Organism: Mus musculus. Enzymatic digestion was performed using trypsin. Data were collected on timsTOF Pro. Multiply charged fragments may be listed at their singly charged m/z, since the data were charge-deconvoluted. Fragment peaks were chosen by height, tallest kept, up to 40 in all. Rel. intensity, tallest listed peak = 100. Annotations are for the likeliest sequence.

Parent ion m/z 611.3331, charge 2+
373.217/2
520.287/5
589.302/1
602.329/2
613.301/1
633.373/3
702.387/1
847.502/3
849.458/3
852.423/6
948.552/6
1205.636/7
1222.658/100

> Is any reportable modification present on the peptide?
Yes, it carries carbamidomethylation on C1 and hydroxyisobutyrylation on K4.

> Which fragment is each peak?
373.217 → y3 +PTR
520.287 → y4 +F
633.373 → y5 +L
847.502 → y6 +K[hydroxyisobutyryl]
948.552 → y7 +T
589.302 → b4
702.387 → b5 +L
849.458 → b6 +F
602.329 → p-18^2

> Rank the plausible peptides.
C[Carbamidomethyl]LTK[hydroxyisobutyryl]LFPTR (strong, 90%)

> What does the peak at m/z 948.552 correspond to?
m/z 948.552 = y7; the last 7 residues (TKLFPTR), charge 1+.